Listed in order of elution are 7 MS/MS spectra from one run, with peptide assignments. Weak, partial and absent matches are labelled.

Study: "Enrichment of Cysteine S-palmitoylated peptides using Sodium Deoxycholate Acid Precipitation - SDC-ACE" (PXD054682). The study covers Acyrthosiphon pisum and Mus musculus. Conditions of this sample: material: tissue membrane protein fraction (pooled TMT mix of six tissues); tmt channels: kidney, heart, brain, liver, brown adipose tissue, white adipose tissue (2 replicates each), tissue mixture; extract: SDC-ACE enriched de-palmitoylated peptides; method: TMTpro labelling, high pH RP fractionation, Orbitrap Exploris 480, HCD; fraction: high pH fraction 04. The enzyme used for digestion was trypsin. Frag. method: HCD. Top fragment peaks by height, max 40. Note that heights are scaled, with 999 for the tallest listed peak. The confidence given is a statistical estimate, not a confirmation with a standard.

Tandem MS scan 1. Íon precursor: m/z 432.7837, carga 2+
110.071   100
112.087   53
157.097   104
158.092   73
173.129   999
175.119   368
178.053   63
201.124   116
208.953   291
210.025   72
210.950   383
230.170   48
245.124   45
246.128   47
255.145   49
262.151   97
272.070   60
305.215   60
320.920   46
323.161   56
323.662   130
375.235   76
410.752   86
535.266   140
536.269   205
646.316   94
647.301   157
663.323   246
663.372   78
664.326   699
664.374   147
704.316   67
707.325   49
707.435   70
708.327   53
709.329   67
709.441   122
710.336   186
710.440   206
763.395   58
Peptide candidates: unassigned

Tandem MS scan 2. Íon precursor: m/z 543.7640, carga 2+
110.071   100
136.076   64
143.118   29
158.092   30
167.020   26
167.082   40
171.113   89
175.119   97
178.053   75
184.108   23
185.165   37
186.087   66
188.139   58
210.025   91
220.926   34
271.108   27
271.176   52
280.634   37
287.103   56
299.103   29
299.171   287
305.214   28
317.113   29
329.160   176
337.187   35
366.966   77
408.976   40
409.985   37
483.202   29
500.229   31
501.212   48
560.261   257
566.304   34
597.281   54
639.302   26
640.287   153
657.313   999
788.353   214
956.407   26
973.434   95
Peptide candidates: unknown

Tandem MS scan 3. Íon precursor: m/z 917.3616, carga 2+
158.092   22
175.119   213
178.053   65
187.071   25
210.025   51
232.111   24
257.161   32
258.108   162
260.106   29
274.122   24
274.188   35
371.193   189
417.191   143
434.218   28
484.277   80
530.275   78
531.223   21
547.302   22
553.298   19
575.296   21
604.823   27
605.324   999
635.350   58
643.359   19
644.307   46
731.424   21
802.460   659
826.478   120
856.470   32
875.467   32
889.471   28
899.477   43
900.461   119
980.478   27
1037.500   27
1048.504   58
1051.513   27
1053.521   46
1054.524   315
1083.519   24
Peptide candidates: no reliable match

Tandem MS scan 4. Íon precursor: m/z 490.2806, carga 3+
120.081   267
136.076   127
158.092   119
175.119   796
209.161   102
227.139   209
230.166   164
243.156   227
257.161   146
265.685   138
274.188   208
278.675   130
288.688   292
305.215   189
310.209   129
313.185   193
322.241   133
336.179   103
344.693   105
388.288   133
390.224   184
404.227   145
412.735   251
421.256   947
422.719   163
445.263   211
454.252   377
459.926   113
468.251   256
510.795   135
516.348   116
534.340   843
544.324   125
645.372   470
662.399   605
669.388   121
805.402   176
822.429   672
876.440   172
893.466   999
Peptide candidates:
  (+304.21)-SVANMQLFVR (prob. 95%)
Annotated peaks: {"175.119": "y1", "274.188": "y2", "421.256": "y3", "534.340": "y4", "662.399": "y5", "158.092": "y1-NH3", "257.161": "y2-NH3", "404.227": "y3-NH3", "645.372": "y5-NH3", "120.081": "immonium F", "305.215": "tag ion"}

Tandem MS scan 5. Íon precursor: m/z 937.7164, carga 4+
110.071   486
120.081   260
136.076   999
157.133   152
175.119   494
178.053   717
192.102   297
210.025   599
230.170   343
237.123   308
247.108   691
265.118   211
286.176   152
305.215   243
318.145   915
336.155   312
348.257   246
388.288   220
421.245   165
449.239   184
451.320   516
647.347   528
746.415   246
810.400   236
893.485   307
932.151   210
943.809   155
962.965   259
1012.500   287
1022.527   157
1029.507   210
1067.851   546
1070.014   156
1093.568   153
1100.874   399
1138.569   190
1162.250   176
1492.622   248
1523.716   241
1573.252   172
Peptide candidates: no confident match

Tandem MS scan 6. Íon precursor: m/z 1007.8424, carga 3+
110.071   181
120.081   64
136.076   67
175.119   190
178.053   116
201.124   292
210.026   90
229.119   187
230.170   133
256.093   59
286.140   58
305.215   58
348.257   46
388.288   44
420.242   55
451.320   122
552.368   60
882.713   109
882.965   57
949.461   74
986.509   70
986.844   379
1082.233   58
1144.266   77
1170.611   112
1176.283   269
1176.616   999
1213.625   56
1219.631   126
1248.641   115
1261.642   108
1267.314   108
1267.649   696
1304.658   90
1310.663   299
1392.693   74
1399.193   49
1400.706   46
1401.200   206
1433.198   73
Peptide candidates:
  (+304.21)-DM(+15.99)NQFGEGEQAK(+304.21)IC(+57.02)LEIMQR (prob. 55%)
Annotated peaks: {"175.119": "y1", "949.461": "y7", "420.242": "b1", "1219.631": "y18-NH3^2", "986.509": "precursor-CH4SO^3", "120.081": "immonium F", "305.215": "tag ion"}

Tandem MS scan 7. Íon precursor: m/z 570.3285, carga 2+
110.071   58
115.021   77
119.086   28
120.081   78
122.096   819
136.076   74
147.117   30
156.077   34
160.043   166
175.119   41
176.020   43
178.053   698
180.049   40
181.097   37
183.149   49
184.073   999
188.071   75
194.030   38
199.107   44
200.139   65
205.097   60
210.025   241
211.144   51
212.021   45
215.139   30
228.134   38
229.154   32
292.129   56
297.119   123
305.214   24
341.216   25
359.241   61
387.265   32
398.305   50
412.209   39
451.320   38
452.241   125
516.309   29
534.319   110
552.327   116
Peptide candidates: no peptide assigned